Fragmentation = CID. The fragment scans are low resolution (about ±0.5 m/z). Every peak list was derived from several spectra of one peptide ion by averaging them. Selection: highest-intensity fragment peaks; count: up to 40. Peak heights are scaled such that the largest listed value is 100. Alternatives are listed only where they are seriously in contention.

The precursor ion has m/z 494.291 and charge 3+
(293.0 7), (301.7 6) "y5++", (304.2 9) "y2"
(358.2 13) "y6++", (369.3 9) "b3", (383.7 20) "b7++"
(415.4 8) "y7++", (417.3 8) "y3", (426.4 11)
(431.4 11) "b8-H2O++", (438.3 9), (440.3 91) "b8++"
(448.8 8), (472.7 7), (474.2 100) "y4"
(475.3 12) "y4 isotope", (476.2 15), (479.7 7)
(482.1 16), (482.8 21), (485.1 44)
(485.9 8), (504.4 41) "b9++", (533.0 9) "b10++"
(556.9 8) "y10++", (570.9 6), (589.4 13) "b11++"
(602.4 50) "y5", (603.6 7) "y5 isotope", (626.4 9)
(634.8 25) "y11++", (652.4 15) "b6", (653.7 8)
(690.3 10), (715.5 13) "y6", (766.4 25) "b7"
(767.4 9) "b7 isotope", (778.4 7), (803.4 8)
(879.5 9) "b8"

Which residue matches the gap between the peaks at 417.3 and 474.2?
The spacing of 56.9 matches glycine (G), whose residue mass is 57.0.

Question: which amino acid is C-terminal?
R (arginine).

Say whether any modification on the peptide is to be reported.
No modifications to list.

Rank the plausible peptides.
VIRPSVNLQGLER
Confidence: high

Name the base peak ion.
m/z 474.2 = y4; the last 4 residues (GLER), charge 1+.

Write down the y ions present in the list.
y2, y3, y4, y5, y6, y7, y10 and y11.

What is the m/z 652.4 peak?
The ion at m/z 652.4 is b6, corresponding to the first 6 residues (VIRPSV), charge 1+.

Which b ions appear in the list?
b3, b6, b7, b8, b9, b10 and b11.